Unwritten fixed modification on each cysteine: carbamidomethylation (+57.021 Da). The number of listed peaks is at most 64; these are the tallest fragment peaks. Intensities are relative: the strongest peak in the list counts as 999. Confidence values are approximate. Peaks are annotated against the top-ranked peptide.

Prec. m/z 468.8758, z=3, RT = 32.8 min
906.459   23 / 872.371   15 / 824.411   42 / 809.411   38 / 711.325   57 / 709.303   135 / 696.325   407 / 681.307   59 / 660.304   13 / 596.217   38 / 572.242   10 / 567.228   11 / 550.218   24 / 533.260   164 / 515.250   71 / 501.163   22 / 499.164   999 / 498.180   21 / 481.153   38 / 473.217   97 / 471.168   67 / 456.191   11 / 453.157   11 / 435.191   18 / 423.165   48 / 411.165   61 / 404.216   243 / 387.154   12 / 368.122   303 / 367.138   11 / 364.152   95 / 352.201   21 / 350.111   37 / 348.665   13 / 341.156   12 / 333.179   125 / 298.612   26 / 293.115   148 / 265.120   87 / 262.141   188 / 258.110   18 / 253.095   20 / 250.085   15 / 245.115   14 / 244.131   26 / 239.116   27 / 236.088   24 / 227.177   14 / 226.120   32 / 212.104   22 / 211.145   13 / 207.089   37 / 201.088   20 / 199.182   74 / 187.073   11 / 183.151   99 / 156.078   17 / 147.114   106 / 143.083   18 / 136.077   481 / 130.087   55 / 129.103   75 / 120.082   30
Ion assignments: 147.11 [y1 +K], 262.14 [y2 +D], 333.18 [y3 +A], 404.22 [y4 +A], 533.26 [y5 +E], 696.33 [y6 +Y], 348.67 [y6++], 809.41 [y7 +I], 906.46 [y8 +P], 253.10 [b2 +HN(deam)], 368.12 [b3 +D], 499.16 [b4 +M], 250.09 [b4++], 596.22 [b5 +P], 298.61 [b5++], 709.30 [b6 +I], 872.37 [b7 +Y], 572.24 [b10++ +EAA], 129.10 [y1-H2O], 130.09 [y1-NH3], 244.13 [y2-H2O], 245.12 [y2-NH3], 515.25 [y5-H2O], 350.11 [b3-H2O], 481.15 [b4-H2O], 471.17 [a4], 681.31 [a6], 143.08 [int(AA)], 183.15 [int(PI-CO)], 187.07 [int(AD)], 201.09 [int(EA)], 211.15 [int(PI)], 258.11 [int(AAD)], 265.12 [int(YE-CO)], 293.12 [int(YE)], 364.15 [int(YEA)], 387.15 [int(EAAD)], 435.19 [int(YEAA)], 136.08 [immonium Y]
Best match: HN(deam)DMPIYEAADK
ID confidence: confident, 98%
Lower-ranked matches: none
Modifications: deamidation on N2
Molecular formula: C60H89N15O22S
Calculated monoisotopic mass: 1403.6027 Da
Precursor mass error: +2.0 ppm

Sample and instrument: Proteins were proteolysed with trypsin. Tandem mass spectra were obtained on Orbitrap Exploris 480 by means of HCD fragmentation.